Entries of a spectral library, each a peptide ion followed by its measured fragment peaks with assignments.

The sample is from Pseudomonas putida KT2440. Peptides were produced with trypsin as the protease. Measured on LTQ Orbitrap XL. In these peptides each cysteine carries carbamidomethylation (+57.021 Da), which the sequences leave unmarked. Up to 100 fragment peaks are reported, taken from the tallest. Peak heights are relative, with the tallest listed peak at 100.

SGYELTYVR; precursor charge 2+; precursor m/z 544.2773
[86.097, 13.3] immonium L/I
[120.081, 5.8]
[129.102, 6.2]
[136.075, 100.0] immonium Y
[145.060, 3.1] b2
[175.119, 9.1] y1
[198.087, 5.0]
[265.119, 5.8] TY internal
[269.126, 9.1]
[293.112, 9.2] YE internal
[308.123, 9.7] b3
[368.193, 3.0]
[437.251, 8.3] y3
[538.298, 20.9] y4
[586.354, 15.3]
[587.357, 19.1]
[651.380, 34.6] y5
[700.435, 9.3]
[762.414, 3.4] y6-H2O
[780.423, 28.5] y6
[799.511, 1.6]
P(correct): 90%